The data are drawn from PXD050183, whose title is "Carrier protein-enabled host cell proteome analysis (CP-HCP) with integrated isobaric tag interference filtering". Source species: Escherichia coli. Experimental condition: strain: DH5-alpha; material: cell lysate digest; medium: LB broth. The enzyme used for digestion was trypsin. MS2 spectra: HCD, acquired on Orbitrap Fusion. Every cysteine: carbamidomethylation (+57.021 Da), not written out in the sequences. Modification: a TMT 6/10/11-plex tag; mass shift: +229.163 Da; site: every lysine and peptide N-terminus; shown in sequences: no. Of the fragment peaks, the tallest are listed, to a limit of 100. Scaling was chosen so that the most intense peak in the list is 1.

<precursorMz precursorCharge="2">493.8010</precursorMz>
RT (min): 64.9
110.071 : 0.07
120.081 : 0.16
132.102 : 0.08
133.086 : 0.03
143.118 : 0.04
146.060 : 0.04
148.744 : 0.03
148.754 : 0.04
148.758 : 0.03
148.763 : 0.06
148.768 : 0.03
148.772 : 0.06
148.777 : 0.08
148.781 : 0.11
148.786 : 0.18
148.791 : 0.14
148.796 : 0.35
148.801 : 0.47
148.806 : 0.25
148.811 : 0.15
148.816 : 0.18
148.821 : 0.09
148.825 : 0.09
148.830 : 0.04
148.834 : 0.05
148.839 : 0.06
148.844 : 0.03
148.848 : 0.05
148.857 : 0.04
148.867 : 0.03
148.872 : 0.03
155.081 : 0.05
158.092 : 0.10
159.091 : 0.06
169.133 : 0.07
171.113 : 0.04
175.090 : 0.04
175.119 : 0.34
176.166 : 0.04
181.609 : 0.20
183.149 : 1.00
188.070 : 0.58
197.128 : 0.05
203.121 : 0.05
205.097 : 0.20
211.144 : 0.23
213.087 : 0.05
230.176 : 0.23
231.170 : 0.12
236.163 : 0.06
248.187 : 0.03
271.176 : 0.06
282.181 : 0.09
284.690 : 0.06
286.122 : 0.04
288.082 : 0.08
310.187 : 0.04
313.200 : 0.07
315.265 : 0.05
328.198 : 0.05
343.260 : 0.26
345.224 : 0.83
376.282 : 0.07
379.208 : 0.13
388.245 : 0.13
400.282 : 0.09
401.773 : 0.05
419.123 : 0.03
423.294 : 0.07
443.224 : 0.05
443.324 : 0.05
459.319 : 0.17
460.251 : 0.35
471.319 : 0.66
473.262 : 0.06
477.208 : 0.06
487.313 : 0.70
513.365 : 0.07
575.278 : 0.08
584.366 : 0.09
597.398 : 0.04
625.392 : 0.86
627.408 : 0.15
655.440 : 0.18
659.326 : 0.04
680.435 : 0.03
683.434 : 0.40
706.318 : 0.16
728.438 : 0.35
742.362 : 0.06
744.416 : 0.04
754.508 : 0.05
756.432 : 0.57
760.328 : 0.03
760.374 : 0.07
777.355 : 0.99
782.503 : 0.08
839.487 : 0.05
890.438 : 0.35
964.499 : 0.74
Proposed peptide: TGVPVVW, about even
Fragment matches: 159.091 is immonium W, 205.097 is y_1, 388.245 is b_2, 459.319 is a_3, 487.313 is b_3, 584.366 is b_4, 655.440 is a_5, 683.434 is b_5, 754.508 is a_6, 782.503 is b_6